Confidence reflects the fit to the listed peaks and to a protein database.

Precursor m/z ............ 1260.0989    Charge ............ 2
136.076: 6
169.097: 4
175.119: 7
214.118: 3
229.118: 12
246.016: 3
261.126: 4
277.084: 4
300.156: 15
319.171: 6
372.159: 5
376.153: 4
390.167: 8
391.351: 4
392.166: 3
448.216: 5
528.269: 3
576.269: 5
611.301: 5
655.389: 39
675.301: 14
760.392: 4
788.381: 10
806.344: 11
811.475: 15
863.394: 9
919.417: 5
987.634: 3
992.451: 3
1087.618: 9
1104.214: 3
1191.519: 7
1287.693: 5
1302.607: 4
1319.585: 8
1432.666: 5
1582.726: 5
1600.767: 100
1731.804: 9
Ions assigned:
175.119,y1
319.171,y3
448.216,y4
576.269,y5
863.394,y7
992.451,y8
1191.519,y10
1319.585,y11
1432.666,y12
1600.767,y14
1731.804,y15
229.118,b2
300.156,b3
528.269,b5
675.301,b6
788.381,b7
919.417,b8
611.301,b6-CH4SO
760.392,a7
169.097,internal-PA
261.126,internal-M[Oxidation]L
277.084,internal-EM[Oxidation]
372.159,internal-EM[Oxidation]L-H2O
376.153,internal-VEM[Oxidation]
390.167,internal-EM[Oxidation]L
392.166,internal-M[Oxidation]LM
Matches:
* IDAVEM[Oxidation]LMPALQQAETWQESGR [almost certain]
Modified residues: oxidation on M6
Matched intensity: 71%
Bond coverage: 15 of 21
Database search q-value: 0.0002
Source protein: Proline--tRNA ligase (proS, O31755)
Measured neutral mass: 2518.183 Da
Order not shown by the fragments: I1-D2, V4-E5, P9-A10, Q13-A14, T16-W17, S20-G21

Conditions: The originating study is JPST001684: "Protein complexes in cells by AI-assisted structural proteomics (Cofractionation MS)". Organism: Bacillus subtilis subsp. subtilis str. 168. Conditions of this sample: strain: 168. Proteins were proteolysed with trypsin. Measurements were performed with Q Exactive as the instrument.